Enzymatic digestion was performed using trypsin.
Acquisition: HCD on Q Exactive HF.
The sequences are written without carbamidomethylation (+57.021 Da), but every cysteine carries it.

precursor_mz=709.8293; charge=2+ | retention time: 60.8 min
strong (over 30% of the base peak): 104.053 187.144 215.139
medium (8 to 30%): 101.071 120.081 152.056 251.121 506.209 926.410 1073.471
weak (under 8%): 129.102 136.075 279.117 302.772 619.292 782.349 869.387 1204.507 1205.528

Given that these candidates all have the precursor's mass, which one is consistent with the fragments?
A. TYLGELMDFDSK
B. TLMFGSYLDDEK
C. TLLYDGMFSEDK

B

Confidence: 0.99
Fragment assignments:
a2+	187.144
b2+	215.139
immonium M	104.053
y8+	926.410
y9+	1073.471
immonium F	120.081
internal MF-CO	251.121
y4+	506.209
y5+	619.292
y10+	1204.507
y7+	869.387
y1-H2O+	129.102
immonium Y	136.075
y6+	782.349
internal MF	279.117